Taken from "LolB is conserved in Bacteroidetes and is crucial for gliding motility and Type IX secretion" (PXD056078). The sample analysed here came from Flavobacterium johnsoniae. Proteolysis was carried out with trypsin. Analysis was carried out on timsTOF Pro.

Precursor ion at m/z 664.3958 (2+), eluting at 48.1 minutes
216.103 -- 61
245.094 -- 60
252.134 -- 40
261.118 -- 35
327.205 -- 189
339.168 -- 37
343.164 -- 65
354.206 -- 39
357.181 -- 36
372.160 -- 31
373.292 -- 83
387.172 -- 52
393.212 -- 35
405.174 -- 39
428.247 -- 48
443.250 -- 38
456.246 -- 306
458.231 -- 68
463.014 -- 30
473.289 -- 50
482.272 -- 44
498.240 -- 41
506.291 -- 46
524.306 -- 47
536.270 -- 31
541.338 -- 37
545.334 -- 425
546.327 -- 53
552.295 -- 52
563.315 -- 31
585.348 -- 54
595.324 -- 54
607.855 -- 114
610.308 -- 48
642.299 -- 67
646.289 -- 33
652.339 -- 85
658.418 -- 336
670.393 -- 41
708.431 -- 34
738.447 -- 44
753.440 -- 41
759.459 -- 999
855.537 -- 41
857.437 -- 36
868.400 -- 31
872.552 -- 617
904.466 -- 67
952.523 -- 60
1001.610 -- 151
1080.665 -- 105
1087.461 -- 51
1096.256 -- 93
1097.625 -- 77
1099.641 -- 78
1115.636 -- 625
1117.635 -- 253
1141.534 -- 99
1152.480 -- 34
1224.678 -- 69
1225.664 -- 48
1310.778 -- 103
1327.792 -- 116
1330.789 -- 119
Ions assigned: y5 = 545.334, y6 = 658.418, y7 = 759.459, y8 = 872.552, y10 = 1115.636, y11(2+) = 607.855, b3 = 327.205, b4 = 456.246, y10-H2O = 1097.625, p = 1327.792, internal-NEI-H2O = 339.168, internal-VNE = 343.164, internal-NEI = 357.181, internal-NEIT = 458.231
Possible peptides:
* LVNEITIGDLIK - 0.99
Modified residues: none; Molecular formula: C60H106N14O19; Calculated mass: 1326.7759 Da; Precursor error: +0.9 ppm; Matched intensity: 58%; Stretches of unproven order: G8-K12